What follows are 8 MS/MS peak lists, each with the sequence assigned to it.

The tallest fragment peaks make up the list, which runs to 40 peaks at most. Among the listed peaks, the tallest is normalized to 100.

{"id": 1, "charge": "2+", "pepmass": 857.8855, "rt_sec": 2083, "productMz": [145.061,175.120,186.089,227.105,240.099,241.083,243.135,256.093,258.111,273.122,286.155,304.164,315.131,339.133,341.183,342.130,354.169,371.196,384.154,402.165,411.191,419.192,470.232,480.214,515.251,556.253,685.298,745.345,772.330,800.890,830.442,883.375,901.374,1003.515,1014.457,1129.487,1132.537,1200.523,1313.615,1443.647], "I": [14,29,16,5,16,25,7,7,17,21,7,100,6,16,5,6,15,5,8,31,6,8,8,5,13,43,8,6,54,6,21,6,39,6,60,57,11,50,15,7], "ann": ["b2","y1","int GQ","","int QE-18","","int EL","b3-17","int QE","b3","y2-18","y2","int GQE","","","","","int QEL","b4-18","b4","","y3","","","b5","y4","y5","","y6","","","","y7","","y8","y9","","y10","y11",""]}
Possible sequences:
1) SGQELADLESEHDER - 99%
Matched intensity: 80%

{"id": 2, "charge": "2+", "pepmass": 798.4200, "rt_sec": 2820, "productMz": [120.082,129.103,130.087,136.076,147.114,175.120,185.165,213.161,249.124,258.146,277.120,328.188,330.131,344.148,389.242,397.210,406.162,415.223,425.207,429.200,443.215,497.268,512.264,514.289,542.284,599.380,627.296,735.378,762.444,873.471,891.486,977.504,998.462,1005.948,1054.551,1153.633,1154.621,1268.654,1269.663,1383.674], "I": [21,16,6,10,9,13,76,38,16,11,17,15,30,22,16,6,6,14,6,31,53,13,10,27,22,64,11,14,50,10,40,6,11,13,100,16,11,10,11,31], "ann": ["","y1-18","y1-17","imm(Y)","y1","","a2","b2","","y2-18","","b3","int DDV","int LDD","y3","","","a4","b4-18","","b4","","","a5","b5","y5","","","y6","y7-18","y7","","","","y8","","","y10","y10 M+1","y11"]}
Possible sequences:
1) VLDDVYEYPILEK - 99%
Matched intensity: 76%

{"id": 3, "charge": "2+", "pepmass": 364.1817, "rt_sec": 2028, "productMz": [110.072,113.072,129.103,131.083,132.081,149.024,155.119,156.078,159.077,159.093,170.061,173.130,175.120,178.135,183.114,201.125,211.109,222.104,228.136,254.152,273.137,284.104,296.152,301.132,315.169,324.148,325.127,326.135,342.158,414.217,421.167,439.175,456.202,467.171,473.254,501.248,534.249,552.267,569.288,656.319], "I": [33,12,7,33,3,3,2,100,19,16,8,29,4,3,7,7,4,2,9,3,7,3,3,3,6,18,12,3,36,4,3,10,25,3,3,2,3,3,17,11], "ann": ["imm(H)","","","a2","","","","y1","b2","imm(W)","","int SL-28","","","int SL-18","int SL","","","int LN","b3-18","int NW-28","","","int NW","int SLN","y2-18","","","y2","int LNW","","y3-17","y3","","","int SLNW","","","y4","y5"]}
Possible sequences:
1) ASLNWH - 99%
Matched intensity: 83%

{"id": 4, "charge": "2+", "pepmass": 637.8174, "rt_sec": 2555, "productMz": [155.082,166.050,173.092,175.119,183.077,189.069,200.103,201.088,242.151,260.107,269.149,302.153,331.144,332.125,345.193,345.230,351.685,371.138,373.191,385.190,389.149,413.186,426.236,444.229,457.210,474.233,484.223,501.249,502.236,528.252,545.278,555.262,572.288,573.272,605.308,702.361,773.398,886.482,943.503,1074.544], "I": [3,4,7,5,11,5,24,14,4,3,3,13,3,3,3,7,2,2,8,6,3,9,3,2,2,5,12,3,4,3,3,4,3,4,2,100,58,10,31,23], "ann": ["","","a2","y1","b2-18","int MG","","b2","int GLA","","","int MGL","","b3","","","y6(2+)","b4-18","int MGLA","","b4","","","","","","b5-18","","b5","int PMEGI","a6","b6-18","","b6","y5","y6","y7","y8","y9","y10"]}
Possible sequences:
1) AQ[+0.9840]MGLAPMEGIR - 98%
Matched intensity: 80%

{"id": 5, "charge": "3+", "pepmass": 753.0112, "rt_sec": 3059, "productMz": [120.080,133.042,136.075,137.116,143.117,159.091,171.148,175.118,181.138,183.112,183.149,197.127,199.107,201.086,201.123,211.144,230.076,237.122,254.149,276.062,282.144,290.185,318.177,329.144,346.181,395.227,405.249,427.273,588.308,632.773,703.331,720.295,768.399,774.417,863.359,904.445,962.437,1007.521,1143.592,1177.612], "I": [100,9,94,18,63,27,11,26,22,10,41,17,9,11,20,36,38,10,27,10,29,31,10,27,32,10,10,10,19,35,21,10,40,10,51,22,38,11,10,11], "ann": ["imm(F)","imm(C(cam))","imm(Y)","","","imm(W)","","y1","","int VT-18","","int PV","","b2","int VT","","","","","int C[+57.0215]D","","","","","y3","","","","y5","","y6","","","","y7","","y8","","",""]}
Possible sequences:
1) EAFDWSPVVTYVC[+57.0215]DLEGNR - 90%
Matched intensity: 47%

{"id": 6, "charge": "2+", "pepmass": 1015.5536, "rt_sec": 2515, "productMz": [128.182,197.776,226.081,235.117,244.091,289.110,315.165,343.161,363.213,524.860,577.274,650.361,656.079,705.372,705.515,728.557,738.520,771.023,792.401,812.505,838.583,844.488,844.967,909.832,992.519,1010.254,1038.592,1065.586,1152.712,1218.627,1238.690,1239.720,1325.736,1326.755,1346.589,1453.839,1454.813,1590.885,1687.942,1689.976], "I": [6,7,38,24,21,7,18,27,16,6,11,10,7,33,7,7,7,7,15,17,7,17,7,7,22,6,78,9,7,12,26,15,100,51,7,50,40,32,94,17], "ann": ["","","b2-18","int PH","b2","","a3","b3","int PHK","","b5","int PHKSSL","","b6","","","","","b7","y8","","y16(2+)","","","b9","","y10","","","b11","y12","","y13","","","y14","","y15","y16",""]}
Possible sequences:
1) [+42.0106]-SNVPHKSSLPEGIRPGTVL - 90%
Matched intensity: 74%

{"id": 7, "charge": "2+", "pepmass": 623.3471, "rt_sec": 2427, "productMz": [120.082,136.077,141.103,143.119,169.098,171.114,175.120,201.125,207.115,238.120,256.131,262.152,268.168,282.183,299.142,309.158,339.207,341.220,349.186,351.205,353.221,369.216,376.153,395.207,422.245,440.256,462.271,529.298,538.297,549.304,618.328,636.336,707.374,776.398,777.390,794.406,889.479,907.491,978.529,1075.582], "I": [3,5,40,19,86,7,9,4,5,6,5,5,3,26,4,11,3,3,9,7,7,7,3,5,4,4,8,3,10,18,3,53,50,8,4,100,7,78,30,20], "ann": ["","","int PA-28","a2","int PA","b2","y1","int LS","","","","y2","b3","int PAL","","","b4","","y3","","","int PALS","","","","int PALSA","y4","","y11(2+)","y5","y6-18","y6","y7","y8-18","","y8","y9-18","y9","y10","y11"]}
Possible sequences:
1) AVPALSASSLSSR - 99%
Matched intensity: 89%

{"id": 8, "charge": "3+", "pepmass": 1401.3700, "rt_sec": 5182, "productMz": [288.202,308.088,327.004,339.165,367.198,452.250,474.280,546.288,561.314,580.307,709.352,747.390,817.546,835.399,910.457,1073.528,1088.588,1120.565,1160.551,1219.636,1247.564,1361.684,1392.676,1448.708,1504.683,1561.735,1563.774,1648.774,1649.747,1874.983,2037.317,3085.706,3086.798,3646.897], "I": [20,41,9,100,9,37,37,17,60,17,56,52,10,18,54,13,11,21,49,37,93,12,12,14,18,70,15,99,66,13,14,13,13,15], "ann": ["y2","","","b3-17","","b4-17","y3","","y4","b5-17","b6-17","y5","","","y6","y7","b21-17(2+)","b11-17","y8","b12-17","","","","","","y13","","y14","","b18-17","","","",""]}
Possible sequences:
1) QVQLQESGPGLVKPSETLSLTC[+57.0215]TVSGGSISSYYWSWIR with an M+1 precursor - 85%
Matched intensity: 66%

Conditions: The sample originates from Homo sapiens. The data were collected using HCD fragmentation.